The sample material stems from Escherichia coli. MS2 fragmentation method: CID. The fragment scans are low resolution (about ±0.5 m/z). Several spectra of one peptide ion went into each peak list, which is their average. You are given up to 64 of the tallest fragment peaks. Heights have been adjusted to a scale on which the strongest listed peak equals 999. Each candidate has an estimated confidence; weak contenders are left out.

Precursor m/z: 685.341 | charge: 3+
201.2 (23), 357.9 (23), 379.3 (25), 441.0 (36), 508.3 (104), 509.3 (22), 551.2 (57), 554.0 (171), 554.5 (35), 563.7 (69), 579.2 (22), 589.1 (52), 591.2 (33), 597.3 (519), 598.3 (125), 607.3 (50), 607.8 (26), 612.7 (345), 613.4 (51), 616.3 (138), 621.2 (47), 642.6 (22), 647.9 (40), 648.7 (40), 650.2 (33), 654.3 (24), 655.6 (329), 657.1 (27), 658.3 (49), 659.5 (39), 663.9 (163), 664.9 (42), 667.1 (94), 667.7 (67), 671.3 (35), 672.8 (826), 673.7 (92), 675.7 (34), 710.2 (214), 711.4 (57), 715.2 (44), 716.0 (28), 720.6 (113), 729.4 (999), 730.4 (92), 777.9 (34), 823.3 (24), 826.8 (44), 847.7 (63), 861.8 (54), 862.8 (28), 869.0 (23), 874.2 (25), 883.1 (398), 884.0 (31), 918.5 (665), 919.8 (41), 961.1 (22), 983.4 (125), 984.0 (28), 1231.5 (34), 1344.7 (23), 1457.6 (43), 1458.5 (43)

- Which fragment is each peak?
  597.3 = y6, 598.3 = y6+i, 616.3 = b10(2+), 658.3 = b5, 663.9 = b11-H2O(2+), 672.8 = b11(2+), 710.2 = y7, 720.6 = b12-H2O(2+), 729.4 = b12(2+), 777.9 = b13(2+), 883.1 = b15(2+), 918.5 = b16(2+), 983.4 = b17(2+), 1231.5 = b10, 1344.7 = b11, 1457.6 = b12, 1458.5 = b12+i

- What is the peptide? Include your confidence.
  YTQQHESDELILPPLAEA, very high, 99%

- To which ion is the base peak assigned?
  The annotation at m/z 729.4 is b12(2+), which stands for the first 12 residues (YTQQHESDELIL), charge 2+.

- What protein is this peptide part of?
  Pyridoxine/pyridoxal/pyridoxamine kinase (pdxK, P40191), residues 266 to 283.

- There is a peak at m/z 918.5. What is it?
  m/z: 918.5 | Ion: b16(2+) | Description: the first 16 residues (YTQQHESDELILPPLA), charge 2+